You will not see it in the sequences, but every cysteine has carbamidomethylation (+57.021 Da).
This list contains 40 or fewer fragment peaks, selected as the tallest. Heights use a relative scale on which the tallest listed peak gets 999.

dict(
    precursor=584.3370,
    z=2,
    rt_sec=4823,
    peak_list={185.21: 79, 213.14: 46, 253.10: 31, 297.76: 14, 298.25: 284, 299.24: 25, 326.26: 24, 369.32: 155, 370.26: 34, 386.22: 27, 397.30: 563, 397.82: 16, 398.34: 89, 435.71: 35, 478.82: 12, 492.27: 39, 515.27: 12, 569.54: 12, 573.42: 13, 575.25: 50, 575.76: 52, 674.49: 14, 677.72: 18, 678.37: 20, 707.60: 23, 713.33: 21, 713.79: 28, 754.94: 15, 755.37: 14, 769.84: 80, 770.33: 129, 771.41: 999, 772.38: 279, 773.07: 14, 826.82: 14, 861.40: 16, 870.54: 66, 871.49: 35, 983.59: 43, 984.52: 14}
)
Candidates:
  ALLVPGEAELR 0.90
Modified residues: none
Precursor mass error: -5.5 ppm
Intensity explained: 76%
Cleavages seen: 3 of 10
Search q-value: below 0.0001
Neutral mass: 1166.659 Da
Residues the ladder does not order: A1-L2, P5-R11
Peaks accounted for:
771.41: y7
386.22: y7^2
870.54: y8
435.71: y8^2
983.59: y9
492.27: y9^2
185.21: b2
298.25: b3
397.30: b4
369.32: a4
772.38: y7 M+1
871.49: y8 M+1
984.52: y9 M+1

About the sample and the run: This sample is of Prymnesium parvum origin. The sample: strain: 12B1; material: lyophilized cell pellet; extract: tryptic peptides (urea/SDS lysate). The proteins underwent trypsin digestion. Fragment spectra were generated by CID and measured on Orbitrap Fusion. Fragment masses are of low resolution, good to about 0.5 m/z.